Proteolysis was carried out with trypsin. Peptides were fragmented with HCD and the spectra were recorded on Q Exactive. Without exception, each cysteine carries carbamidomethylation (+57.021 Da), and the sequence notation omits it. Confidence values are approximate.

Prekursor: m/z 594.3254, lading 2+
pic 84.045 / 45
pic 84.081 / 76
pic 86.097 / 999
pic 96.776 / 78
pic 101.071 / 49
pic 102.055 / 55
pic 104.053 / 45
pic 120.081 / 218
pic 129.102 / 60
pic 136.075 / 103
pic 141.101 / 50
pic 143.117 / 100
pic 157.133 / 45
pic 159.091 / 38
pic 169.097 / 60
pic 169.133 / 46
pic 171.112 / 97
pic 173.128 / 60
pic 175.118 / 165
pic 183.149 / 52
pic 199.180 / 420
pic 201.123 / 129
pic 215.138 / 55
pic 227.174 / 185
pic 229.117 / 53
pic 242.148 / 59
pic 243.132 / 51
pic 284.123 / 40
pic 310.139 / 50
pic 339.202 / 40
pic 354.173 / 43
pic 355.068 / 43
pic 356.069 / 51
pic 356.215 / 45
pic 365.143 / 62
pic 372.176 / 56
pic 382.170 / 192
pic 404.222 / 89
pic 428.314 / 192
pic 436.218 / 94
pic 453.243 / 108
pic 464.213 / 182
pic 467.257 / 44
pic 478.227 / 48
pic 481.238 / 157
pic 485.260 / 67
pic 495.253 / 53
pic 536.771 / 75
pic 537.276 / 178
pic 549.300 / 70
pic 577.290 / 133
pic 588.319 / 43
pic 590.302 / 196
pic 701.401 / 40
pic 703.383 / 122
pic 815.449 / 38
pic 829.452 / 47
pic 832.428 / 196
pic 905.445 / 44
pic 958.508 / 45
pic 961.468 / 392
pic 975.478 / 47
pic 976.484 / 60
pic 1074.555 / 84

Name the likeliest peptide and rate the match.
LLEELWTQR - confident, 99%

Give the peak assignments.
imm. E-H2O: 84.045
imm. L/I: 86.097
imm. Q: 101.071
imm. E: 102.055
imm. W: 159.091
y1: 175.118
a2: 199.180
LE-CO internal: 215.138
b2: 227.174
LE internal: 243.132
b3: 356.215
LEE internal: 372.176
y3: 404.222
y7++: 481.238
b4: 485.260
y4: 590.302
y5: 703.383
y6: 832.428
y7: 961.468
y8: 1074.555

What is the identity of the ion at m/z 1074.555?
For m/z 1074.555, the assignment is y8: the last 8 residues (LEELWTQR), charge 1+.

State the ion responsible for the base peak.
The ion observed at m/z 86.097 is imm. L/I. It represents the immonium ion of leucine or isoleucine.